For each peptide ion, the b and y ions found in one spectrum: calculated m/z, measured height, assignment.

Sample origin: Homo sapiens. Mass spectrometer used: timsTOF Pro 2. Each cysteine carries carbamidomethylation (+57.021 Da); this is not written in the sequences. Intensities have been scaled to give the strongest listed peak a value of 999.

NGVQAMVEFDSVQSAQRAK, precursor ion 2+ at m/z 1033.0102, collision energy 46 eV
(271.1401, 601) = b3+;
(470.2358, 999) = b5+;
(502.3096, 503) = y4+;
(601.2762, 616) = b6+;
(660.3787, 233) = y6+;
(700.3447, 834) = b7+;
(788.4373, 533) = y7+;
(829.3873, 714) = b8+;
(974.5378, 240) = y9+;
(976.4557, 616) = b9+;
(1089.5647, 511) = y10+;
(1091.4827, 390) = b10+;
(1236.6332, 466) = y11+;
(1365.6757, 248) = y12+;
(1464.7441, 210) = y13+;
(1492.6737, 398) = b14+;
(1595.7847, 323) = y14+

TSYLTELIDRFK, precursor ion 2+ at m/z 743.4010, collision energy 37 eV
(294.1812, 546) = y2+;
(352.1503, 400) = b3+;
(450.2823, 659) = y3+;
(465.2344, 429) = b4+;
(565.3093, 388) = y4+;
(566.2820, 251) = b5+;
(678.3933, 490) = y5+;
(695.3246, 251) = b6+;
(791.4774, 579) = y6+;
(808.4087, 166) = b7+;
(920.5200, 825) = y7+;
(921.4928, 490) = b8+;
(1021.5677, 999) = y8+;
(1036.5198, 198) = b9+;
(1134.6517, 773) = y9+;
(1192.6208, 190) = b10+;
(1297.7151, 117) = y10+;
(1339.6892, 243) = b11+;
(1384.7471, 113) = y11+

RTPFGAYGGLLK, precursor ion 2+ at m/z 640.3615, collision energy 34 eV
(260.1969, 454) = y2+;
(373.2809, 320) = y3+;
(430.3024, 472) = y4+;
(487.3239, 432) = y5+;
(502.2773, 405) = b4+;
(559.2987, 274) = b5+;
(630.3358, 999) = b6+;
(650.3872, 387) = y6+;
(793.3992, 495) = b7+;
(850.4206, 387) = b8+;
(907.4421, 364) = b9+;
(1020.5261, 432) = b10+;
(1022.5670, 230) = y10+;
(1123.6146, 369) = y11+;
(1133.6102, 274) = b11+

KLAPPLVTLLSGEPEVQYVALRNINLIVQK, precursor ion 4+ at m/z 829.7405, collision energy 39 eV
(313.2234, 557) = b3+;
(374.2398, 349) = y3+;
(410.2762, 463) = b4+;
(410.7682, 593) = b8++;
(467.3102, 661) = b9++;
(487.3239, 411) = y4+;
(507.3289, 229) = b5+;
(523.8522, 624) = b10++;
(567.3683, 541) = b11++;
(595.8790, 437) = b12++;
(600.4079, 354) = y5+;
(620.4130, 375) = b6+;
(660.4003, 999) = b13++;
(708.9267, 525) = b14++;
(714.4509, 302) = y6+;
(719.4814, 317) = b7+;
(772.4696, 775) = y13++;
(820.5291, 437) = b8+;
(836.4988, 265) = y14++;
(886.0331, 624) = y15++;
(887.0115, 94) = b17++;
(933.6132, 723) = b9+;
(941.5778, 567) = y8+;
(968.5432, 666) = b18++;
(999.0807, 786) = y17++;
(1046.6973, 114) = b10+;
(1063.6021, 505) = y18++;
(1092.1128, 453) = y19++;
(1133.7292, 333) = b11+;
(1135.6288, 755) = y20++;
(1190.7507, 219) = b12+;
(1192.1708, 260) = y21++;
(1210.7631, 146) = y10+;
(1319.7933, 109) = b13+;
(1543.9319, 323) = y13+;
(1671.9905, 245) = y14+

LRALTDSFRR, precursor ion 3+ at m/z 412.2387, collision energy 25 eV
(283.1639, 900) = y4++;
(379.2138, 350) = b7++;
(447.7432, 605) = y7++;
(454.3136, 900) = b4+;
(478.2885, 381) = y3+;
(483.2618, 999) = y8++;
(530.7985, 878) = b9++;
(555.3613, 282) = b5+;
(565.3205, 296) = y4+;
(670.3882, 546) = b6+;
(757.4203, 403) = b7+;
(781.3951, 188) = y6+;
(904.4887, 152) = b8+

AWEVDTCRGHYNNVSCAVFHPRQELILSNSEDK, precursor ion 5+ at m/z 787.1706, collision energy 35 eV
(258.1237, 828) = b2+;
(262.1397, 707) = y2+;
(387.1663, 526) = b3+;
(391.1823, 404) = y3+;
(396.6903, 599) = y7++;
(453.2324, 385) = y8++;
(478.2144, 283) = y4+;
(486.2347, 214) = b4+;
(592.2573, 302) = y5+;
(606.7643, 595) = b10++;
(638.3250, 702) = y11++;
(679.2893, 692) = y6+;
(688.2960, 473) = b11++;
(702.3093, 297) = b6+;
(764.9019, 682) = y13++;
(792.3734, 356) = y7+;
(802.3390, 526) = b13++;
(833.4314, 521) = y14++;
(851.8732, 668) = b14++;
(905.4575, 331) = y8+;
(906.9656, 687) = y15++;
(956.4998, 468) = y16++;
(992.0184, 292) = y17++;
(1010.9231, 453) = b17++;
(1018.4411, 185) = b8+;
(1018.5415, 278) = y9+;
(1060.4573, 604) = b18++;
(1115.5497, 999) = y19++;
(1133.9915, 439) = b19++;
(1212.5215, 239) = b10+;
(1222.1053, 331) = y21++;
(1279.1268, 473) = y22++

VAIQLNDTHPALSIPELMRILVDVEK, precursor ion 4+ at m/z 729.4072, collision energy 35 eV
(490.2508, 886) = y4+;
(721.4078, 999) = y12++;
(962.0528, 539) = y17++;
(992.5160, 999) = b9+;
(1441.8083, 539) = y12+

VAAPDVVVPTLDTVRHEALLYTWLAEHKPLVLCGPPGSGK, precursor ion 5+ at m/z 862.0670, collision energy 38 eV
(300.1610, 999) = y7++;
(454.2296, 734) = b5+;
(542.2933, 804) = y6+;
(553.2980, 624) = b6+;
(599.3148, 570) = y7+;
(652.3665, 765) = b7+;
(655.3685, 671) = y13++;
(723.8979, 70) = y14++;
(751.4349, 585) = b8+;
(759.3454, 421) = y8+;
(823.9378, 851) = y16++;
(848.4876, 523) = b9+;
(872.4294, 695) = y9+;
(973.5195, 554) = y18++;
(992.5468, 741) = b19++;
(1024.0433, 539) = y19++;
(1062.6194, 562) = b11+;
(1105.5750, 554) = y20++;
(1181.1443, 710) = b22++;
(1278.6940, 70) = b13+;
(1387.2284, 70) = y25++

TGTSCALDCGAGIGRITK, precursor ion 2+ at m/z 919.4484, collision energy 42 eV
(574.3671, 696) = y5+;
(578.2239, 819) = b6+;
(806.3349, 999) = b8+;
(872.5312, 360) = y9+;
(1032.5619, 246) = y10+;
(1094.4241, 672) = b11+;
(1147.5889, 516) = y11+;
(1151.4456, 679) = b12+

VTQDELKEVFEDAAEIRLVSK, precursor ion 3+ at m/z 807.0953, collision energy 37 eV
(234.1448, 354) = y2+;
(333.2133, 403) = y3+;
(422.7662, 399) = y7++;
(444.2089, 390) = b4+;
(446.2973, 329) = y4+;
(472.2402, 596) = b8++;
(493.8033, 999) = y9++;
(521.7744, 584) = b9++;
(551.3168, 576) = y10++;
(573.2515, 493) = b5+;
(602.3984, 567) = y5+;
(615.8381, 485) = y11++;
(659.8299, 312) = b11++;
(686.3356, 312) = b6+;
(689.3723, 769) = y12++;
(715.4825, 452) = y6+;
(717.3434, 362) = b12++;
(738.9065, 679) = y13++;
(752.8619, 485) = b13++;
(788.3805, 312) = b14++;
(803.4278, 773) = y14++;
(814.4305, 308) = b7+;
(844.5251, 563) = y7+;
(852.9018, 259) = b15++;
(867.4753, 284) = y15++;
(915.5622, 522) = y8+;
(924.0173, 374) = y16++;
(943.4731, 613) = b8+;
(986.5993, 600) = y9+;
(987.4944, 247) = b17++;
(988.5386, 304) = y17++;
(1042.5415, 243) = b9+;
(1044.0364, 333) = b18++;
(1046.0520, 555) = y18++;
(1093.5706, 608) = b19++;
(1101.6262, 312) = y10+;
(1110.0813, 374) = y19++;
(1137.0867, 839) = b20++;
(1160.6052, 399) = y20++;
(1189.6100, 428) = b10+;
(1230.6688, 559) = y11+;
(1377.7373, 386) = y12+;
(1433.6794, 317) = b12+;
(1605.8483, 201) = y14+

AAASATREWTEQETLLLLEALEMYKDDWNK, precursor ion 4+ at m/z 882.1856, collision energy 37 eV
(301.1506, 636) = b4+;
(372.1878, 553) = b5+;
(447.2350, 458) = y3+;
(651.8073, 571) = b12++;
(706.8294, 738) = y11++;
(716.3286, 630) = b13++;
(758.3792, 375) = b8+;
(771.3506, 494) = y12++;
(805.3839, 624) = y6+;
(823.3945, 565) = b15++;
(827.8927, 595) = y13++;
(884.4348, 511) = y14++;
(936.4785, 303) = b17++;
(940.9767, 488) = y15++;
(944.4584, 999) = b9+;
(997.5188, 434) = y16++;
(1045.5061, 262) = b10+;
(1048.0426, 434) = y17++;
(1112.5640, 505) = y18++;
(1174.5487, 416) = b11+;
(1228.5303, 428) = y9+;
(1645.7816, 54) = b15+;
(1656.8082, 642) = y27++

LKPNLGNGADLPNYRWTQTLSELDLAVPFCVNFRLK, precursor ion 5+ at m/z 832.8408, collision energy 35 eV
(242.1863, 218) = b2+;
(312.1974, 114) = b6++;
(416.2980, 176) = y3+;
(542.2921, 180) = y8++;
(563.3664, 95) = y4+;
(566.3661, 168) = b5+;
(590.8184, 599) = y9++;
(623.3875, 224) = b6+;
(640.3526, 220) = y10++;
(675.8712, 178) = y11++;
(677.4093, 133) = y5+;
(732.4132, 419) = y12++;
(776.4777, 131) = y6+;
(789.9267, 939) = y13++;
(846.4687, 251) = y14++;
(910.9900, 332) = y15++;
(936.5084, 201) = y7+;
(954.5060, 999) = y16++;
(955.9972, 207) = b17++;
(1011.0480, 238) = y17++;
(1061.5719, 344) = y18++;
(1083.5768, 75) = y8+;
(1127.0924, 122) = b20++;
(1176.1250, 207) = y20++;
(1180.6295, 185) = y9+;
(1279.6980, 66) = y10+;
(1350.7351, 73) = y11+